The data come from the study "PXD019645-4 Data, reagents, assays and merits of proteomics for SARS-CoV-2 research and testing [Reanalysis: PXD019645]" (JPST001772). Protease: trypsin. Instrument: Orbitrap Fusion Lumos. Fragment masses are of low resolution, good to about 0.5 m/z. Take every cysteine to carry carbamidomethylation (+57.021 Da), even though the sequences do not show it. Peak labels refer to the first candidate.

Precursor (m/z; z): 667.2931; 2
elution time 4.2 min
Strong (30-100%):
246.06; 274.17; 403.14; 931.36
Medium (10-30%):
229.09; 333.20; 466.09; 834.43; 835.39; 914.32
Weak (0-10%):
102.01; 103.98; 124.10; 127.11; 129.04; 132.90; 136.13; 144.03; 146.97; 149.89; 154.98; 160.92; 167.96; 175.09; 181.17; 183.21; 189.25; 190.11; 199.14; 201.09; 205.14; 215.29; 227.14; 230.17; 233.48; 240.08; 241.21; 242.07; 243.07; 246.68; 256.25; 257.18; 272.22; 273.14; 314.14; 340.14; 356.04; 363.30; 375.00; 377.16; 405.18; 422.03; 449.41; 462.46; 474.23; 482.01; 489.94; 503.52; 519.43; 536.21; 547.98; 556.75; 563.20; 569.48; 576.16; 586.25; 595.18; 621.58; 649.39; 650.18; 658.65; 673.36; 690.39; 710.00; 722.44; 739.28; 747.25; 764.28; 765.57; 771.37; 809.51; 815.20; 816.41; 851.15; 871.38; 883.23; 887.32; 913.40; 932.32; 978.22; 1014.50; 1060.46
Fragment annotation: a1 at 132.90, y1 at 175.09, a2 at 246.06, b2-H2O at 256.25, b2 at 274.17, y3 at 333.20, b3 at 403.14, y10 2+ at 466.09, y5 at 519.43, y6 at 576.16, y7-NH3 at 673.36, y7 at 690.39, y8 at 747.25, y9 at 834.43, y9 M+1 at 835.39, y10-H2O at 913.40, y10-NH3 at 914.32, y10 at 931.36, y10 M+1 at 932.32
Putative peptide: CLEPSGNGGEGTR
Confidence in the match: secure, 99%
Chemical formula: C51H84N18O22S
Calculated mass: 1332.5728 Da
Precursor mass error: -0.9 ppm
Backbone bonds with an ion: 9 of 12